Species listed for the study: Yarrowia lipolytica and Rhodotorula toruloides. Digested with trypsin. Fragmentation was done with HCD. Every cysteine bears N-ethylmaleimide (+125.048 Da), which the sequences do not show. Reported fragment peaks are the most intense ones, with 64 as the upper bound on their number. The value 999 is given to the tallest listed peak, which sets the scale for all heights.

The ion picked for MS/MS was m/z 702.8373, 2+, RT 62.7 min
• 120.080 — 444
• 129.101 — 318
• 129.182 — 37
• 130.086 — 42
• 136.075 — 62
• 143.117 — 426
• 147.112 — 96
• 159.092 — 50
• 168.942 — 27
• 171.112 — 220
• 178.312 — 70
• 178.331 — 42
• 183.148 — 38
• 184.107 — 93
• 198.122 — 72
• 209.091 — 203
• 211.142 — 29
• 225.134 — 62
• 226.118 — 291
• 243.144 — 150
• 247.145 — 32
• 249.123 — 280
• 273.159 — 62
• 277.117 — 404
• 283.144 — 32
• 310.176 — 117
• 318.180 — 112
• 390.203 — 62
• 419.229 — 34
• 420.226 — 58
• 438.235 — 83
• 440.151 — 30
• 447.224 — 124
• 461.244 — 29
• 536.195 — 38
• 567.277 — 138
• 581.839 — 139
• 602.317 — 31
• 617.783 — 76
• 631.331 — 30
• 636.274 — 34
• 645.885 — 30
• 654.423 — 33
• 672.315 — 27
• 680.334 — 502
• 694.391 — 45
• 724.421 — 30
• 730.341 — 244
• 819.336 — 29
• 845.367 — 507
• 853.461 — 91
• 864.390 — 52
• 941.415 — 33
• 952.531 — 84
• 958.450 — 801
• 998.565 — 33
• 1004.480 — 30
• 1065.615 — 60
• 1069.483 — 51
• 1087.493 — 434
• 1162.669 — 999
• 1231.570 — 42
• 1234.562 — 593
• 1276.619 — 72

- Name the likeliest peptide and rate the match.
  AVFELDYEQYK
Posterior probability: 0.99
Could also be: n/a

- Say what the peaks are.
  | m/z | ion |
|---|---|
| 958.450 | y7 |
| 1234.562 | y9 |
| 845.367 | y6 |
| 120.080 | F immonium |
| 1087.493 | y8 |
| 143.117 | a2 |
| 277.117 | internal FE |
| 129.101 | y1-18 |
| 249.123 | internal FE-28 |
| 730.341 | y5 |
| 171.112 | b2 |
| 567.277 | y4 |
| 447.224 | b4 |
| 310.176 | y2 |
| 318.180 | b3 |
| 147.112 | y1 |
| 438.235 | y3 |
| 617.783 | y9(2+) |
| 390.203 | internal FEL |
| 136.075 | Y immonium |
| 420.226 | y3-18 |
| 1069.483 | y8-18 |
| 130.086 | y1-17 |
| 536.195 | internal DYEQ |
| 419.229 | a4 |
| 941.415 | y7-17 |
| 247.145 | internal VF |

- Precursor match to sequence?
  We calculate m/z 702.8377, so the error is -0.6 ppm.

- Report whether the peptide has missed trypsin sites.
  It has none.

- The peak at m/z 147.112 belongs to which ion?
  The peak at m/z 147.112 belongs to y1, i.e. the last residue (K), charge 1+.